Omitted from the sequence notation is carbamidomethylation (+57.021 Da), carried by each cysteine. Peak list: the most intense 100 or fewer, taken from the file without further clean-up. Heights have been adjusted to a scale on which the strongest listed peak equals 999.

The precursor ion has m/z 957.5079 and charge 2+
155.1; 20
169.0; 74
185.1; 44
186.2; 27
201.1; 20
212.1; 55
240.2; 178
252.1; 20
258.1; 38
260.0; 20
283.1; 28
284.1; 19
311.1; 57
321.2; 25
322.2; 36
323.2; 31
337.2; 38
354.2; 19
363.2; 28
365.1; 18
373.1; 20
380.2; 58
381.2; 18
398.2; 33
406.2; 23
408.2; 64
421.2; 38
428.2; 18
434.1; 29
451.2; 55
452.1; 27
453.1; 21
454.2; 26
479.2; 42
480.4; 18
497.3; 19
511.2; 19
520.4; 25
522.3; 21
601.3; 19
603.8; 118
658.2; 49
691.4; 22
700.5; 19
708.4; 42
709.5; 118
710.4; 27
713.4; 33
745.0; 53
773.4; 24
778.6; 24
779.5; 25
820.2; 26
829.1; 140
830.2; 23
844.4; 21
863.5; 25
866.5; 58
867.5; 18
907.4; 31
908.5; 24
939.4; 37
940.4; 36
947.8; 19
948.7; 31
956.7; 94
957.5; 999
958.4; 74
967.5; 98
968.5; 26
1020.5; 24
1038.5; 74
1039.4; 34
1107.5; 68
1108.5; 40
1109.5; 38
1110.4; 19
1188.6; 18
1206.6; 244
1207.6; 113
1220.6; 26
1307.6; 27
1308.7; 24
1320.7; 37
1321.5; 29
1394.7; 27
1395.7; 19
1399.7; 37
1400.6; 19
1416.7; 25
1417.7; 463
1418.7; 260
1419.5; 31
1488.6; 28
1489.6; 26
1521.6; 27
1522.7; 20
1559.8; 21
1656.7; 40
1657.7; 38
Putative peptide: ASVPAAPNPAATSATSVHVR[+10.0083]
Probability: 0.99
PTMs: a heavy SILAC label on R20; Share of listed intensity explained: 47%; Source protein: MICAL-like protein 2 (MICALL2, Q8IY33); Position in protein: 298-317; Protein's organism: Homo sapiens; Precursor neutral mass: 1913.001 Da; Order not shown by the fragments: A1-V3, P9-A10, A14-T15
What each peak is: 185.1 -> y1, 284.1 -> y2, 421.2 -> y3, 520.4 -> y4, 779.5 -> y7, 866.5 -> y8, 967.5 -> y9, 1038.5 -> y10, 603.8 -> y12++, 1320.7 -> y13, 1417.7 -> y14, 709.5 -> y14++, 745.0 -> y15++, 1559.8 -> y16, 1656.7 -> y17, 829.1 -> y17++, 258.1 -> b3, 497.3 -> b6, 1307.6 -> b15, 1394.7 -> b16, 1399.7 -> y14-H2O, 240.2 -> b3-H2O, 337.2 -> b4-H2O, 408.2 -> b5-H2O, 479.2 -> b6-H2O, 398.2 -> a5, 1107.5 -> a13, 1206.6 -> b14 or y12, 480.4 -> b6-H2O isotope, 867.5 -> y8 isotope, 968.5 -> y9 isotope, 1039.4 -> y10 isotope, 1308.7 -> b15 isotope, 1321.5 -> y13 isotope, 1395.7 -> b16 isotope, 1418.7 -> y14 isotope, 1657.7 -> y17 isotope

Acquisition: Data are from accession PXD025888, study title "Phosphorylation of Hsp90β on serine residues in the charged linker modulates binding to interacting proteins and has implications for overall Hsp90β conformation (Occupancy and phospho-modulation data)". Sample: Homo sapiens. The instrument was Orbitrap Fusion. Low-resolution MS/MS; allow 0.5 m/z on fragment masses.